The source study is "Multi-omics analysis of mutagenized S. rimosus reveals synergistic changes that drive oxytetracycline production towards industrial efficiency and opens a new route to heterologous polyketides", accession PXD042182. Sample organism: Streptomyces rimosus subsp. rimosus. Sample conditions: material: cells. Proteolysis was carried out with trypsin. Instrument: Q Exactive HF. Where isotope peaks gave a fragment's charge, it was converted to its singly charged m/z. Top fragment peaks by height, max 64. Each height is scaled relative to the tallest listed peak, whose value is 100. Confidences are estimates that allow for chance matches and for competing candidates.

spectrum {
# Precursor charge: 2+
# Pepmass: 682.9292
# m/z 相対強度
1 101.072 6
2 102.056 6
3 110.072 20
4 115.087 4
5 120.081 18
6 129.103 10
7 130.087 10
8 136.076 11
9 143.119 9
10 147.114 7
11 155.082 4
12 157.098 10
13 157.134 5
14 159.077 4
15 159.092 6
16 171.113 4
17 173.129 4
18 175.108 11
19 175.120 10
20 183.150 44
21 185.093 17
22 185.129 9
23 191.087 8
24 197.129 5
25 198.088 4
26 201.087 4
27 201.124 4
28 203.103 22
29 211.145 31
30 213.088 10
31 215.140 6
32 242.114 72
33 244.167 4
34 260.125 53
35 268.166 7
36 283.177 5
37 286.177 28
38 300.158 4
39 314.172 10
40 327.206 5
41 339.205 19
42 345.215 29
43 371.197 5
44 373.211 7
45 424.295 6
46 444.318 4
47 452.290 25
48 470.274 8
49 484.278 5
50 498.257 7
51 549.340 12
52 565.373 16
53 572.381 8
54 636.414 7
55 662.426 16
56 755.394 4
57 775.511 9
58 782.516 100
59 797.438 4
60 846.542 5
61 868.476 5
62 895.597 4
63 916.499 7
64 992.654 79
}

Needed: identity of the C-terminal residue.
Lysine, written K.

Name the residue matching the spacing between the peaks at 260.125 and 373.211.
The step is 113.086; leucine or isoleucine (L/I) has residue mass 113.084 and matches it.

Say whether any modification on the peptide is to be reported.
The answer is no.

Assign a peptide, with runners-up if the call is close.
TTGLPIPLGAIIAK, probability 99%

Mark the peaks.
  782.516 y8
  992.654 y10
  242.114 b3-H2O
  260.125 b3
  183.150 internal LP-CO
  211.145 internal LP
  345.215 a4
  452.290 internal PLGAI
  203.103 b2
  339.205 internal PLGA
  185.093 b2-H2O
  565.373 internal PLGAII
  549.340 internal PIPLGA
  175.108 a2
  129.103 y1-H2O
  130.087 y1-NH3
  185.129 internal AI
  143.119 internal GL-CO
  572.381 y6
  373.211 b4
  147.114 y1
  268.166 internal GLP
  157.134 internal AI-CO
  444.318 y4
  159.077 internal TG
  895.597 y9
  201.124 y2-NH3
  171.113 internal GL

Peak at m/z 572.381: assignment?
The signal at m/z 572.381 is annotated y6: the last 6 residues (GAIIAK), charge 1+.

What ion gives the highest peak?
m/z 782.516 = y8; the last 8 residues (PLGAIIAK), charge 1+.